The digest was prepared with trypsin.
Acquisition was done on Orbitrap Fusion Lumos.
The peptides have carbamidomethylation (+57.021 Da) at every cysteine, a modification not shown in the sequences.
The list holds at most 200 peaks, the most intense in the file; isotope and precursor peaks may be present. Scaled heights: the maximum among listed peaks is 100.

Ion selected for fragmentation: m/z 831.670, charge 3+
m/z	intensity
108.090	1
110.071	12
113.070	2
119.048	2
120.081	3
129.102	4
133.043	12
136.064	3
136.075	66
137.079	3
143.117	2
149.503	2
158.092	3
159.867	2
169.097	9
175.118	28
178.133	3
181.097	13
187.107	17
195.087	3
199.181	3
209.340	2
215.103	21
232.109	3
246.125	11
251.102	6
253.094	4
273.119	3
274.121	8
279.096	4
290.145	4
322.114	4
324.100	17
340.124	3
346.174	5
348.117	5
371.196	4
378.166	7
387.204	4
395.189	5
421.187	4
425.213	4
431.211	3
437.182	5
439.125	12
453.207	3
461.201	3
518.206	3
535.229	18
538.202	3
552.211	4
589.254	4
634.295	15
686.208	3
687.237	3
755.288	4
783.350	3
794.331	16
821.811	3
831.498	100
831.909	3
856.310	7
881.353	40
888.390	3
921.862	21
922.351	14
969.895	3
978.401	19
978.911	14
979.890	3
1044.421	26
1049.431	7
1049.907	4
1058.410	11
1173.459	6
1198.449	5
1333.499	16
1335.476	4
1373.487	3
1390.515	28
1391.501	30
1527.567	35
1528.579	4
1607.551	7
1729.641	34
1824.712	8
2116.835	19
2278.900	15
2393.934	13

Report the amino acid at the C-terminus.
It is arginine (R).

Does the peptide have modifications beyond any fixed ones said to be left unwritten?
Nope.

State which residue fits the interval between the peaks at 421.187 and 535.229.
It works out to 114.042, which fits asparagine (N) (residue mass 114.043).

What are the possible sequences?
VDYCLLSDHGCEYSCVNMDR
Confidence: 99%

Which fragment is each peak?
175.118: y1 | 290.145: y2 | 421.187: y3 | 535.229: y4 | 634.295: y5 | 794.331: y6 | 881.353: y7 | 1044.421: y8 | 1173.459: y9 | 1333.499: y10 | 1390.515: y11 | 1527.567: y12 | 821.811: y13++ | 1729.641: y14 | 921.862: y15++ | 978.401: y16++ | 1058.410: y17++ | 2278.900: y18 | 2393.934: y19 | 215.103: b2 | 378.166: b3 | 538.202: b4 | 979.890: b16++ | 158.092: y1-NH3 | 273.119: y2-NH3 | 518.206: y4-NH3 | 1373.487: y11-NH3 | 755.288: y12-H2O++ | 856.310: y14-H2O++ | 1824.712: y15-H2O | 969.895: y16-NH3++ | 1049.431: y17-H2O++ | 1049.907: y17-NH3++ | 187.107: a2 | 195.087: internal-HG | 246.125: internal-CL-CO | 251.102: internal-YS | 253.094: internal-DH | 274.121: internal-CL | 279.096: internal-DY | 322.114: internal-SDH-H2O | 324.100: internal-YC | 340.124: internal-SDH | 387.204: internal-CLL | 437.182: internal-YCL | 439.125: internal-DYC | 453.207: internal-LSDH | 552.211: internal-DYCL | 110.071: imm(H) | 133.043: imm(C(cam)) | 136.075: imm(Y) | 137.079: imm(Y) isotope | 978.911: y16++ isotope | 1528.579: y12 isotope

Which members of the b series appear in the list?
b2, b3, b4 and b16.

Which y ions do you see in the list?
y1, y2, y3, y4, y5, y6, y7, y8, y9, y10, y11, y12, y13, y14, y15, y16, y17, y18 and y19.

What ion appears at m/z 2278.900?
m/z 2278.900 is identified as y18, representing the last 18 residues (YCLLSDHGCEYSCVNMDR), charge 1+.

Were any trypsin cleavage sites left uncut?
No site was missed.